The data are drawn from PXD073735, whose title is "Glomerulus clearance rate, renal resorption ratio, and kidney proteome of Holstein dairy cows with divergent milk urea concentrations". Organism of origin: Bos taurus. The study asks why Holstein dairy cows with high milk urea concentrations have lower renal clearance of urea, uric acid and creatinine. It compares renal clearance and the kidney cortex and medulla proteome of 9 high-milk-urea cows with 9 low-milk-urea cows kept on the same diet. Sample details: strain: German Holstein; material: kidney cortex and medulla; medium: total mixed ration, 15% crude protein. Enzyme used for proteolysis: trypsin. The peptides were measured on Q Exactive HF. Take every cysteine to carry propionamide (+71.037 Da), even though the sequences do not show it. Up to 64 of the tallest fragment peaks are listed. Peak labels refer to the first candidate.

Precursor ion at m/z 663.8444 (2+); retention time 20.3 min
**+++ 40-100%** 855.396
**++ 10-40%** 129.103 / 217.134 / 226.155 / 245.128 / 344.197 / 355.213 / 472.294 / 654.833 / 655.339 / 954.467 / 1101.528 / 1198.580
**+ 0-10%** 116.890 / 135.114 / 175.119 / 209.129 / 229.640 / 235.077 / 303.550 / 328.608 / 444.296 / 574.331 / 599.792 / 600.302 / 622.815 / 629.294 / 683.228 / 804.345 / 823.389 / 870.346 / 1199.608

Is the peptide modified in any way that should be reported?
None.

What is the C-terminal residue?
Arginine, i.e. R.

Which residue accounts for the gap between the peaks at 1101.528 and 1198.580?
Gap 97.052: proline (P), residue mass 97.053.

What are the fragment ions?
{"y1": 175.119, "b2-17": 209.129, "int(PF-28)": 217.134, "b2": 226.155, "int(PF)": 245.128, "int(PFV)": 344.197, "b3-18": 355.213, "a4": 444.296, "b4": 472.294, "y10^2": 599.792, "y5": 629.294, "precursor-18^2": 654.833, "precursor-17^2": 655.339, "y7": 855.396, "y8": 954.467, "y9": 1101.528, "y10": 1198.580}

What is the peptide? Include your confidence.
KPFVPENNPER
Match probability: 99%
Could also be: none in contention

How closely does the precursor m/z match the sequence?
Error +1.1 ppm vs. calculated m/z 663.8437.

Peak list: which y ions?
y1, y5, y7, y8, y9 and y10.

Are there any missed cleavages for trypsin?
Zero.